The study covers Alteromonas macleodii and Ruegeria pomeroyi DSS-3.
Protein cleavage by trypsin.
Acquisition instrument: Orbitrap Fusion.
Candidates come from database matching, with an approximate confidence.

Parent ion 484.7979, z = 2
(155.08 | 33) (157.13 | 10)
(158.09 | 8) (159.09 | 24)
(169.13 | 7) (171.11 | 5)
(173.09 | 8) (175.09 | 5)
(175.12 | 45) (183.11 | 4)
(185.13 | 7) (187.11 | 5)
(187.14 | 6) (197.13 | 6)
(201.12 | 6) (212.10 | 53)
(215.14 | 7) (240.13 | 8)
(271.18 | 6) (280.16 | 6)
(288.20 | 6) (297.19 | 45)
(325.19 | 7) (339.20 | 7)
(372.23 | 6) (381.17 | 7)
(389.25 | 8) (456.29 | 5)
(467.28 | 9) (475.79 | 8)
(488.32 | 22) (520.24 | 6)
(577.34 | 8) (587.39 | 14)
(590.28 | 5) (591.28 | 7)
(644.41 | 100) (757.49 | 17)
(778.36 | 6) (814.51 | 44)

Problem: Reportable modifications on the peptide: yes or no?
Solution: No modifications to list.

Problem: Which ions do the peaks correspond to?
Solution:
175.12 → y1+ +R
288.20 → y2+ +L
389.25 → y3+ +T
488.32 → y4+ +V
587.39 → y5+ +V
644.41 → y6+ +G
757.49 → y7+ +L
814.51 → y8+ +G
456.29 → y9++ +P
155.08 → b2+ +GP
212.10 → b3+ +G
325.19 → b4+ +L
158.09 → y1-NH3+
271.18 → y2-NH3+
372.23 → y3-NH3+
297.19 → a4+
475.79 → prec-H2O++
171.11 → int GL
183.11 → int VT-H2O
187.14 → int TL-CO
197.13 → int TL-H2O
201.12 → int VT
215.14 → int TL

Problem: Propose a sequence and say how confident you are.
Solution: GPGLGVVTLR
How sure: 99%

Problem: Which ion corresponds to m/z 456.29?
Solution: The ion y9++ accounts for m/z 456.29: the last 9 residues (PGLGVVTLR), charge 2+.